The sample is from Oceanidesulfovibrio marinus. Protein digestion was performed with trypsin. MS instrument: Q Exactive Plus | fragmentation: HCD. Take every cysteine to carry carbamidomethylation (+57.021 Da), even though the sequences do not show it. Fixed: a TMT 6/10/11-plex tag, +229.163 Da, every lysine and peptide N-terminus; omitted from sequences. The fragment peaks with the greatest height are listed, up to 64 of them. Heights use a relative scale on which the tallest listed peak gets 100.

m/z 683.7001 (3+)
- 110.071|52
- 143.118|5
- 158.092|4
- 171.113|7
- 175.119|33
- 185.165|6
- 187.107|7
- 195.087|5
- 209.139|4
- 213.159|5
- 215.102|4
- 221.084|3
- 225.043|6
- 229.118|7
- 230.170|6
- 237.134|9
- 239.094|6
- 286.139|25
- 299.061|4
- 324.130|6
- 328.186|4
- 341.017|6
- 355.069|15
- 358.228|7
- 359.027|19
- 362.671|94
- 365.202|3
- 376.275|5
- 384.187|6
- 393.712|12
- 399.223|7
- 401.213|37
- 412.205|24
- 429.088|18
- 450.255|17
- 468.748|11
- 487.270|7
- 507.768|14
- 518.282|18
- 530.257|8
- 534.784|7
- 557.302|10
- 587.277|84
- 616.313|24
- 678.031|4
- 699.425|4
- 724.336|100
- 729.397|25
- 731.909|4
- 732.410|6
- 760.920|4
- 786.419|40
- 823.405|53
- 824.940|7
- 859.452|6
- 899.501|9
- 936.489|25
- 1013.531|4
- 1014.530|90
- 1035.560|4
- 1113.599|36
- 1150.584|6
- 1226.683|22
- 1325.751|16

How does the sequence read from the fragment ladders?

Charge 3+ and m/z 683.7001 put the neutral mass of the precursor at 2048.078 Da.

y ladder as read from the C-terminus, with water plus a proton (19.018) as the base:
y1 175.119: +156.101 = R
y3 401.213: +226.094 = possibly E + P (order not shown)
y4 530.257: +129.044 = E
y5 587.277: +57.020 = G
y6 724.336: +137.059 = H
y7 823.405: +99.069 = V
y8 936.489: +113.084 = L/I
y9 1035.560: +99.071 = V
y10 1150.584: +115.024 = D
Going from the last y ion to the whole peptide (MH+): 898.50 = a gap, left open

Beginning at a proton (1.007), read the b ions from the N-terminus:
b1 358.228: +357.221 = Q with the terminal +229.16
b2 487.270: +129.042 = E
b3 616.313: +129.043 = E
b4 729.397: +113.084 = L/I
b5 786.419: +57.022 = G
b6 899.501: +113.082 = L/I
b7 1014.530: +115.029 = D
b8 1113.599: +99.069 = V
b9 1226.683: +113.084 = L/I
b10 1325.751: +99.068 = V

These steps get as far as QEELGLDVLVHGE(226.094 Da)R, leaving the gaps open. Mass does not tell L from I, so L stands for either.

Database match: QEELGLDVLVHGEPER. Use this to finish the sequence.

226.094 = PE (calculated 226.095)
Its calculated mass is 2048.074 Da, and the precursor gives 2048.078.

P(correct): 0.99
Interpreted peaks: 110.071 -> imm(H) | 143.118 -> int LG-CO | 158.092 -> y1-NH3 | 171.113 -> int LG | 175.119 -> y1 | 185.165 -> int VL-CO | 187.107 -> int DV-CO | 195.087 -> int HG | 209.139 -> int VH-CO | 213.159 -> int VL | 215.102 -> int DV | 229.118 -> int LD | 230.170 -> intact tag | 237.134 -> int VH | 286.139 -> int GLD | 324.130 -> int HGE | 328.186 -> int LDV | 358.228 -> b1 | 362.671 -> y6 2+ | 384.187 -> y3-NH3 | 399.223 -> int LGLD | 401.213 -> y3 | 412.205 -> y7 2+ | 468.748 -> y8 2+ | 487.270 -> b2 | 518.282 -> y9 2+ | 530.257 -> y4 | 587.277 -> y5 | 616.313 -> b3 | 724.336 -> y6 | 729.397 -> b4 | 731.909 -> b11 2+ | 732.410 -> b11 2+ isotope | 786.419 -> b5 | 823.405 -> y7 | 824.940 -> b13 2+ | 899.501 -> b6 | 936.489 -> y8 | 1014.530 -> b7 | 1035.560 -> y9 | 1113.599 -> b8 | 1150.584 -> y10 | 1226.683 -> b9 | 1325.751 -> b10